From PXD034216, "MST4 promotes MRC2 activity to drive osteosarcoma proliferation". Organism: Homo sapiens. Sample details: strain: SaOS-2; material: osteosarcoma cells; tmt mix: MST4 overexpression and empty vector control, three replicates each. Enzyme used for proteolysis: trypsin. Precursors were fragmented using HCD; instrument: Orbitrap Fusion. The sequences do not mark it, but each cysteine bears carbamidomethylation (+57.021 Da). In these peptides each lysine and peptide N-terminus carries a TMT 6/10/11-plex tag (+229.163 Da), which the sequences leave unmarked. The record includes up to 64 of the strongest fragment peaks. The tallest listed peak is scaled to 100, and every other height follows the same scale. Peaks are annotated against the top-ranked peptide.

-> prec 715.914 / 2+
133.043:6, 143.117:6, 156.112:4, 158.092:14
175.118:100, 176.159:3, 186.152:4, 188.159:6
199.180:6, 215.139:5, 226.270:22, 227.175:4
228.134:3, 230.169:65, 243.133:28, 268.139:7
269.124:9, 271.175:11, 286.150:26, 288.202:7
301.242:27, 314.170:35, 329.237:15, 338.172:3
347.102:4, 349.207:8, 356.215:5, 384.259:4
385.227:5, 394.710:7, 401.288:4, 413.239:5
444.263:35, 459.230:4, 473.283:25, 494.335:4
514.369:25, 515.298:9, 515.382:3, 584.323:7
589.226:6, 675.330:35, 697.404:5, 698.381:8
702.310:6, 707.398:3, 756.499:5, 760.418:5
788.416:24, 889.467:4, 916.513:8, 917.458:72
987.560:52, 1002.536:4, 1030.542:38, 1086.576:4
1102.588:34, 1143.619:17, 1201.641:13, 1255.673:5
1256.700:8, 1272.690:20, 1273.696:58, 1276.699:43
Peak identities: 175.118 y1 +R; 288.202 y2 +I; 401.288 y3 +L; 514.369 y4 +L; 756.499 y6 +LE; 987.560 y8 +AC; 1102.588 y9 +D; 329.237 b1 +V; 444.263 b2 +D; 515.298 b3 +A; 675.330 b4 +C; 788.416 b5 +L; 917.458 b6 +E; 1030.542 b7 +L; 1143.619 b8 +L; 1256.700 b9 +I; 158.092 y1-NH3; 271.175 y2-NH3; 384.259 y3-NH3; 301.242 a1; 760.418 a5; 889.467 a6; 707.398 precursor-NH3²⁺; 199.180 LL-CO internal; 215.139 LE-CO internal; 227.175 LL internal; 243.133 LE internal; 347.102 DAC internal; 356.215 LEL internal; 133.043 imm(C(cam)); 230.169 intact tag
Proposed sequence: VDACLELLIR (99%)
Molecular formula: C60[13C]4H112N15[15N]O18S; Matched intensity: 64%; From protein: Coatomer subunit beta' (COPB2, P35606); Species: Homo sapiens; Measured neutral mass: 1429.813 Da